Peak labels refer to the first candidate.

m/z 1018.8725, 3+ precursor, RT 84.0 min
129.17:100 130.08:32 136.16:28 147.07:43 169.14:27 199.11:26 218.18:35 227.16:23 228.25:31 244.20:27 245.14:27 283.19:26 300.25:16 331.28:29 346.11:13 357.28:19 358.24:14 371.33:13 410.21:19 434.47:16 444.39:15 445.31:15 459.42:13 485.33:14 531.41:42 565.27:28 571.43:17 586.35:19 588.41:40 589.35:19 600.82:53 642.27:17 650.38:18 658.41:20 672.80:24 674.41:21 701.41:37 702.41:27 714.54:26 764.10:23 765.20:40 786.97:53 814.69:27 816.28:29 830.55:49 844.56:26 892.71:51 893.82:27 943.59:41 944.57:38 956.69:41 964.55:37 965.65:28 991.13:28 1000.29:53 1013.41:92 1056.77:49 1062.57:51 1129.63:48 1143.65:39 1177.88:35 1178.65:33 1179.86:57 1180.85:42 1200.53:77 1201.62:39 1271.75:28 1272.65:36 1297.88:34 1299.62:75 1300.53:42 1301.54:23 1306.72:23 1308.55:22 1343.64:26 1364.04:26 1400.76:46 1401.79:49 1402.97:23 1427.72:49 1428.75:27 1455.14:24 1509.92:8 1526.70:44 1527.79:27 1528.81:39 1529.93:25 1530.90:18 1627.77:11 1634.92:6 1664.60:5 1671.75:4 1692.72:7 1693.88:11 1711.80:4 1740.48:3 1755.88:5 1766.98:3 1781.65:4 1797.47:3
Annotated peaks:
m/z 147.07: y1
m/z 218.18: y2
m/z 331.28: y3
m/z 444.39: y4
m/z 531.41: y5
m/z 588.41: y6
m/z 701.41: y7
m/z 830.55: y8
m/z 943.59: y9
m/z 1143.65: y11
m/z 1271.75: y12
m/z 1400.76: y13
m/z 1528.81: y14
m/z 765.20: y14++
m/z 814.69: y15++
m/z 586.35: y16+++
m/z 642.27: b5
m/z 1129.63: b9
m/z 565.27: b9++
m/z 1200.53: b10
m/z 600.82: b10++
m/z 1299.62: b11
m/z 650.38: b11++
m/z 1427.72: b12
m/z 714.54: b12++
m/z 1526.70: b13
m/z 764.10: b13++
m/z 892.71: b15++
m/z 956.69: b16++
m/z 1000.29: b17++
m/z 1177.88: b20++
m/z 1455.14: b26++
m/z 571.43: y6-NH3
m/z 1766.98: b15-NH3
m/z 991.13: b17-H2O++
m/z 244.20: a2
m/z 357.28: a3
m/z 485.33: a4
m/z 129.17: a1 or y1-H2O
m/z 1056.77: y10 or b18++
m/z 589.35: y6 iso1
m/z 1201.62: b10 iso1
m/z 1300.53: b11 iso1
m/z 1401.79: y13 iso1
m/z 1428.75: b12 iso1
m/z 1527.79: b13 iso1
m/z 1529.93: y14 iso1
Assignment: RDIQENDEEAVQVKEQSILELGSLLAK
Chance of being right: 99%
Modified residues: none
Matched intensity: 58%
Neutral mass: 3053.596 Da
Residues whose order the peaks leave open: R1-E5, N6-E9

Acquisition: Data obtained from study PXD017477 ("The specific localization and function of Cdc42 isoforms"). The sample derives from Homo sapiens. Sample details: strain: HEK; material: cell lysate; extract: GFP-Trap immunoprecipitation, on-bead trypsin/LysC digest; time: 2 days after transfection. The peptides come from proteins digested with trypsin. The peptide ions were fragmented by HCD; the mass spectrometer was Orbitrap Fusion. Fragment masses are of low resolution, good to about 0.5 m/z.